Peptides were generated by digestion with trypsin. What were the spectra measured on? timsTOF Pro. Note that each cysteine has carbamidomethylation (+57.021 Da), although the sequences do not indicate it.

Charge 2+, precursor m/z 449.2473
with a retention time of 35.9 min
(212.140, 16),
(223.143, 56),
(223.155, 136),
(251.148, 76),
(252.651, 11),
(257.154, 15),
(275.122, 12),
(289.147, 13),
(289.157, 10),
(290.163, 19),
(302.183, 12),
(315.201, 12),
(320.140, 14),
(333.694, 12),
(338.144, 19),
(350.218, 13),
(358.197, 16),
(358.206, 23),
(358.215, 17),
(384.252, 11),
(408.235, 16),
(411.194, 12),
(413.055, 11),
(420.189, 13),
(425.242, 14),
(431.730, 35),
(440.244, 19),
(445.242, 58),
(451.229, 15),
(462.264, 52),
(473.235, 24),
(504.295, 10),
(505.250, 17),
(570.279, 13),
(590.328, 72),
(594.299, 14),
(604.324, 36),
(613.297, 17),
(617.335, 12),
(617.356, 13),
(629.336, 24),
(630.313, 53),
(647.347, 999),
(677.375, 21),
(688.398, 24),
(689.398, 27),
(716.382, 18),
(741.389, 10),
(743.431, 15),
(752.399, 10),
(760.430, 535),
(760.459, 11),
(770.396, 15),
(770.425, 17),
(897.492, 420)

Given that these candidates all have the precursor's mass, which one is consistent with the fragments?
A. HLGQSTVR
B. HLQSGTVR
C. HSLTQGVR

A, peptide HLGQSTVR. Counting the matched b and y ions gives 5 for A, 3 for B and 1 for C.

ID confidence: 99%
Peak assignments: y6 (647.347), y7 (760.430), precursor (897.492), a2 (223.155), b2 (251.148), y5 (590.328), y4-17 (445.242), y6-17 (630.313), y4 (462.264), y6-18 (629.336), y3-17 (358.206), b3-18 (290.163), precursor-18^2+ (440.244), b5-18 (505.250)